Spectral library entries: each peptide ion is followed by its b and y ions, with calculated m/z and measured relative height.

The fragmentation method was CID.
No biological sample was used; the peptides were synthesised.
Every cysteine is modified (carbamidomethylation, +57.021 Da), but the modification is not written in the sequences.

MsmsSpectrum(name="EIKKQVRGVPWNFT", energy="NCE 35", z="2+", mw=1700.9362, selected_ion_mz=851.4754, mz_array=np.array([499.324, 602.317, 627.382, 661.391, 664.309, 666.365, 718.412, 726.451, 730.412, 763.377, 786.954, 791.946, 820.399, 882.552, 939.573, 976.500, 1038.642, 1075.568, 1135.695, 1203.627, 1321.774, 1331.722]), intensity_array=np.array([1, 2, 2, 6, 54, 3, 11, 3, 15, 2, 13, 50, 10, 7, 1, 9, 100, 8, 2, 16, 3, 11]), assignment=["b4", "y10^2", "b5", "b11^2", "y5", "y11^2", "b12^2", "b6", "y12^2", "y6", "y13^2", "b13^2", "y7", "b7", "b8", "y8", "b9", "y9", "b10", "y10", "b11", "y11"])

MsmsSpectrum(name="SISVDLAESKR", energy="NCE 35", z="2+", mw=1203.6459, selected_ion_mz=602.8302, mz_array=np.array([175.119, 201.123, 288.155, 303.214, 352.208, 387.224, 390.246, 409.722, 459.256, 502.251, 519.289, 559.314, 590.326, 615.335, 686.372, 703.410, 815.415, 818.437, 917.505, 1004.537, 1030.542]), intensity_array=np.array([3, 10, 8, 4, 5, 2, 16, 4, 15, 100, 23, 7, 39, 2, 1, 45, 2, 66, 15, 63, 2]), assignment=["y1", "b2", "b3", "y2", "y6^2", "b4", "y3", "y7^2", "y8^2", "b5", "y4", "y10^2", "y5", "b6", "b7", "y6", "b8", "y7", "y8", "y9", "b10"])

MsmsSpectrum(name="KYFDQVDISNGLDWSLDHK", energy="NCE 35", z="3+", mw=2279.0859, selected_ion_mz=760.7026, mz_array=np.array([284.172, 292.166, 391.198, 393.201, 399.199, 439.234, 450.714, 505.253, 507.256, 512.283, 535.767, 548.769, 554.261, 592.788, 599.315, 605.791, 634.301, 636.304, 682.320, 690.843, 692.846, 750.360, 781.388, 785.394, 799.894, 841.396, 863.923, 884.912, 896.415, 900.421, 921.437, 941.455, 994.971, 998.968, 1009.499, 1013.505, 1067.497, 1070.526, 1076.503, 1096.531, 1184.569, 1210.574, 1267.595, 1271.601, 1380.679, 1384.686, 1495.706, 1499.713]), intensity_array=np.array([18, 4, 4, 21, 7, 5, 5, 1, 5, 7, 9, 1, 42, 15, 30, 1, 33, 22, 9, 3, 31, 18, 15, 33, 2, 3, 31, 3, 37, 51, 15, 3, 43, 3, 26, 7, 23, 16, 100, 13, 9, 7, 8, 12, 4, 2, 11, 3]), assignment=["y2", "b2", "b6^2", "y6^2", "y3", "b3", "y7^2", "b8^2", "y8^2", "y4", "y9^2", "b9^2", "b4", "y10^2", "y5", "b10^2", "b11^2", "y11^2", "b5", "b12^2", "y12^2", "y13^2", "b6", "y6", "y14^2", "b14^2", "y15^2", "b15^2", "b7", "y7", "y16^2", "b16^2", "y17^2", "b17^2", "b8", "y8", "b18^2", "y9", "y18^2", "b9", "y10", "b10", "b11", "y11", "b12", "y12", "b13", "y13"])

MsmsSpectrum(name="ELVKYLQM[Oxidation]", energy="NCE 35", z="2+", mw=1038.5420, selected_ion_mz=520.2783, mz_array=np.array([166.053, 235.652, 243.134, 294.112, 317.184, 342.202, 349.681, 373.726, 399.215, 407.196, 437.755, 455.757, 470.297, 570.259, 633.361, 698.354, 746.445, 797.423, 874.503]), intensity_array=np.array([27, 4, 13, 57, 1, 9, 3, 2, 16, 21, 9, 6, 11, 57, 4, 100, 20, 34, 29]), assignment=["y1", "b4^2", "b2", "y2", "b5^2", "b3", "y5^2", "b6^2", "y6^2", "y3", "b7^2", "y7^2", "b4", "y4", "b5", "y5", "b6", "y6", "b7"])